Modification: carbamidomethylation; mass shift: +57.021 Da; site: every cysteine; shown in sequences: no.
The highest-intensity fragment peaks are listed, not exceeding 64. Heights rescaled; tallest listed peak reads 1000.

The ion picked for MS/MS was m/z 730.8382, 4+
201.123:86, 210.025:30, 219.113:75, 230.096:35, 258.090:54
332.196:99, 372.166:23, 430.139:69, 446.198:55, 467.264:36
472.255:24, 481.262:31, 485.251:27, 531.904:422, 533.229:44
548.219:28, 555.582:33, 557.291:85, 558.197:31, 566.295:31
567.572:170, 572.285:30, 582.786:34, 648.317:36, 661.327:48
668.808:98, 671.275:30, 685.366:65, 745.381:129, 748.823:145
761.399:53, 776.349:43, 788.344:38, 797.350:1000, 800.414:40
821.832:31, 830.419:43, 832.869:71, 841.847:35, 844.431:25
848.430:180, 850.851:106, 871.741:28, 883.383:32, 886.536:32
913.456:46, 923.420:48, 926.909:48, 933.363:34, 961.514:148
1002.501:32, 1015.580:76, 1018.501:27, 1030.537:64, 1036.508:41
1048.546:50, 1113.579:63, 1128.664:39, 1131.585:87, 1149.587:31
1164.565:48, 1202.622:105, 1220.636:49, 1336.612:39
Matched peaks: [(201.123, "b2+"), (332.196, "internal-ALF"), (372.166, "internal-SFH"), (472.255, "b8-H2O++"), (481.262, "b8++"), (485.251, "internal-SFHL"), (566.295, "b10-H2O++"), (567.572, "y15+++"), (572.285, "b5+"), (685.366, "b6+"), (830.419, "b7-H2O+"), (841.847, "y15-H2O++"), (848.430, "b7+"), (850.851, "y15++"), (961.514, "b8+"), (1030.537, "b9-H2O+"), (1048.546, "b9+"), (1131.585, "b10-H2O+"), (1149.587, "b10+"), (1202.622, "b11-H2O+"), (1220.636, "b11+")]
Peptide call: TVSFHLYISTAP[Oxidation]CGDGALFDKSCSDR (very low, 30%)
Neutral mass: 2919.324 Da

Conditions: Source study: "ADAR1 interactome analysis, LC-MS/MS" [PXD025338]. The sample comes from Homo sapiens. The sample: strain: HEK-293T; material: cells. Protease for the digest: trypsin. Peptides were fragmented with HCD and the spectra were recorded on Q Exactive.